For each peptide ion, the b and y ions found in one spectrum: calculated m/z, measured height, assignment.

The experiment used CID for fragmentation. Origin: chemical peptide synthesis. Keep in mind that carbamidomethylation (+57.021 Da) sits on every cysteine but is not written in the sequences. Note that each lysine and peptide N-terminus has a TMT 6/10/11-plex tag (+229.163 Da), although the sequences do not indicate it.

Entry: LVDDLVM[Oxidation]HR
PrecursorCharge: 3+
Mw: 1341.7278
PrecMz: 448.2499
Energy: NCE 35
mz: [156.593, 175.119, 230.110, 279.644, 312.178, 343.254, 393.700, 459.213, 500.748, 557.350, 558.282, 584.815, 671.366, 672.377, 785.461, 786.393, 884.529, 1031.564]
h: [17, 119, 135, 305, 203, 34, 863, 711, 51, 457, 694, 102, 34, 999, 525, 508, 68, 17]
assignment: ["y2(2+)", "y1", "y3(2+)", "y4(2+)", "y2", "b1", "y6(2+)", "y3", "y8(2+)", "b3", "y4", "b8(2+)", "y5", "b4", "b5", "y6", "b6", "b7"]

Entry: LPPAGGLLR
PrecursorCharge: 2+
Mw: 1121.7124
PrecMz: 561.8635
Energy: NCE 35
mz: [175.119, 229.658, 342.214, 343.254, 390.740, 515.330, 586.367, 608.397, 683.420, 722.440, 780.473, 835.524, 948.608]
h: [30, 20, 40, 420, 120, 10, 20, 10, 50, 50, 999, 50, 50]
assignment: ["y1", "y4(2+)", "y7(2+)", "b1", "y8(2+)", "y5", "y6", "b4", "y7", "b6", "y8", "b7", "b8"]

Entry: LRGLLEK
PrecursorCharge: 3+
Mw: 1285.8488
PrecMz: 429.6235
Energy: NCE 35
mz: [188.642, 250.181, 253.163, 278.692, 309.705, 335.234, 343.254, 376.276, 391.776, 456.297, 472.808, 499.355, 505.318, 556.377, 618.402, 669.461, 731.486, 782.545, 788.508, 911.588]
h: [40, 210, 10, 100, 50, 100, 80, 789, 180, 470, 100, 30, 999, 480, 260, 30, 50, 30, 120, 30]
assignment: ["y1(2+)", "b2(2+)", "y2(2+)", "b3(2+)", "y3(2+)", "b4(2+)", "b1", "y1", "b5(2+)", "b6(2+)", "y6(2+)", "b2", "y2", "b3", "y3", "b4", "y4", "b5", "y5", "b6"]

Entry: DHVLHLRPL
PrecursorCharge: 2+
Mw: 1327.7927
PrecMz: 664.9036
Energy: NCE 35
mz: [229.155, 345.197, 347.708, 385.256, 416.237, 424.279, 472.779, 482.256, 492.809, 498.340, 550.830, 581.324, 599.356, 635.399, 694.409, 748.483, 831.467, 847.551, 944.552, 984.610, 1100.653, 1197.705]
h: [40, 559, 30, 80, 260, 10, 140, 200, 60, 130, 779, 300, 999, 380, 310, 300, 190, 140, 160, 609, 110, 10]
assignment: ["y2", "b1", "b4(2+)", "y3", "b5(2+)", "y7(2+)", "b6(2+)", "b2", "y8(2+)", "y4", "b7(2+)", "b3", "b8(2+)", "y5", "b4", "y6", "b5", "y7", "b6", "y8", "b7", "b8"]

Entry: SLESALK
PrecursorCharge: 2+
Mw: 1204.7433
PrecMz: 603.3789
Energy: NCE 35
mz: [317.202, 376.276, 430.286, 489.360, 559.329, 560.397, 646.361, 647.429, 717.398, 776.472, 830.482, 889.556]
h: [330, 609, 280, 440, 959, 460, 400, 999, 480, 500, 509, 460]
assignment: ["b1", "y1", "b2", "y2", "b3", "y3", "b4", "y4", "b5", "y5", "b6", "y6"]

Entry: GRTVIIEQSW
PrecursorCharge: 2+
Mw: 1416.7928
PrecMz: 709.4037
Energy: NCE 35
mz: [205.097, 292.129, 378.750, 420.188, 435.292, 443.293, 499.813, 544.340, 549.230, 563.843, 607.359, 643.409, 662.314, 756.493, 775.398, 869.577, 998.620, 1126.678, 1131.616, 1213.710]
h: [20, 120, 80, 30, 130, 30, 639, 20, 20, 879, 999, 60, 30, 210, 10, 250, 290, 200, 10, 60]
assignment: ["y1", "y2", "b5(2+)", "y3", "b6(2+)", "b2", "b7(2+)", "b3", "y4", "b8(2+)", "b9(2+)", "b4", "y5", "b5", "y6", "b6", "b7", "b8", "y9", "b9"]